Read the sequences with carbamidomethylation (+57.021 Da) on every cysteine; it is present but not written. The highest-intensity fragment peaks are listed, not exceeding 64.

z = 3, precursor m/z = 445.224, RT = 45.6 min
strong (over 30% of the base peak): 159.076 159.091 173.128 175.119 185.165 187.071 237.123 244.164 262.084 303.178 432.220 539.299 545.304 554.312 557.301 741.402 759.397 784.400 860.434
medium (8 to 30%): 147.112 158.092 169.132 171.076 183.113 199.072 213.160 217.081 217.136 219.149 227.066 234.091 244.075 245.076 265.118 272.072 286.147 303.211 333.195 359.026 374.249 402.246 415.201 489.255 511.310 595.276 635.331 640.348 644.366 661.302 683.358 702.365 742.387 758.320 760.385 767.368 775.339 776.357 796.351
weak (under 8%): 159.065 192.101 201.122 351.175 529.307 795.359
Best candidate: LVTCTGYHQVR
Conf.: 90%
Mods: only the fixed ones
Formula: C57H92N18O17S
Theoretical neutral mass: 1332.6609 Da
Share of listed intensity explained: 25%
Bonds covered: 7 of 10
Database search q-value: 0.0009
Source protein: WD repeat-containing protein 74 (WDR74, Q6RFH5)
Residues: 198-208
Organism: Homo sapiens
Neutral mass: 1332.650 Da
Order not shown by the fragments: L1-V2, T3-C4, Q9-V10
Peak assignments: y1 +R (175.119), y3 +QV (402.246), y4 +H (539.299), y5 +Y (702.365), y6 +G (759.397), y7 +T (860.434), b2 +LV (213.160), b7 (795.359), y1-NH3 (158.092), a2 (185.165), a7 (767.368)

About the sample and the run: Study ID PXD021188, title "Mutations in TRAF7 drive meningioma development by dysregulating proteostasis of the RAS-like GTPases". Derived from Homo sapiens. Sample details: material: primary meningeal cells; extract: tryptic digest, total proteome. The proteins were cleaved with trypsin. Analysis was carried out on Q Exactive HF.